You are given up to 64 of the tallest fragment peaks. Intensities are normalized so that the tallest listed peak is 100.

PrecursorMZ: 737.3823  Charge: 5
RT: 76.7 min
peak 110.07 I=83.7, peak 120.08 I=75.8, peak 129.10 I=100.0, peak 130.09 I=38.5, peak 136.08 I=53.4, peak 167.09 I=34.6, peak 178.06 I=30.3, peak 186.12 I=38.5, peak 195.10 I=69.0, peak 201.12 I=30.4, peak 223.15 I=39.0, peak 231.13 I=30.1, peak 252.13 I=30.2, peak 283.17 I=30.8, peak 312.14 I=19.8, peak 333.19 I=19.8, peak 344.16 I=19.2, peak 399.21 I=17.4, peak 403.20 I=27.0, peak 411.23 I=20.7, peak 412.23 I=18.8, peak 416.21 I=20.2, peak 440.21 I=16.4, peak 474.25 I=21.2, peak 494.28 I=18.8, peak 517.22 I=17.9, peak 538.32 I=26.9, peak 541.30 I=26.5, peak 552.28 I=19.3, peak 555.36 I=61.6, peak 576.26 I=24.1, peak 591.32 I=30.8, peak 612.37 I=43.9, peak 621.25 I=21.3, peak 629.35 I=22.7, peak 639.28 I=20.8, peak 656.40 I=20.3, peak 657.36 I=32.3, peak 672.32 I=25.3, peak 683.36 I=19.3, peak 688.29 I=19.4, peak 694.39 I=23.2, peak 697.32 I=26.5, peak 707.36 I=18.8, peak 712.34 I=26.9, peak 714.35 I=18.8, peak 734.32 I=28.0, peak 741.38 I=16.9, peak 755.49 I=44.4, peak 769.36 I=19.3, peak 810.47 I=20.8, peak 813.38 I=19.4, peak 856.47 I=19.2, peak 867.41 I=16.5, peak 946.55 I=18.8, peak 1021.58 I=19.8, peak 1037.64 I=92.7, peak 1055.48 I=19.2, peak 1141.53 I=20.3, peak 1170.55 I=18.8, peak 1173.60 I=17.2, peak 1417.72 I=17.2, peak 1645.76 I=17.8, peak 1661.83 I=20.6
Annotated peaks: {"555.36": "y5", "656.40": "y6 +T", "1037.64": "y10", "769.36": "b8", "411.23": "int(QPGK)", "416.21": "int(TKAD)", "110.07": "imm H", "120.08": "imm F", "136.08": "imm Y"}
Possible sequences:
#1 GHGAFGELHITEDVSEYTKADLFQPGKVTPLAVR	60%
Observed mass: 3681.875 Da

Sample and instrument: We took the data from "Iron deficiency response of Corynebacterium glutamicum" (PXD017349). The analysed material came from Corynebacterium glutamicum ATCC 13032. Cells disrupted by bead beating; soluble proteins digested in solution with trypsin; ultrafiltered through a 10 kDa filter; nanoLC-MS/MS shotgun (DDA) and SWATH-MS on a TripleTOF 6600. Conditions of this sample: strain: ATCC 13032; genotype: wild type; material: cells; medium: glucose minimal medium; time: late exponential phase; treatment: regular iron; dose: 36 µM iron. The protease here was trypsin. Recorded on TripleTOF 6600.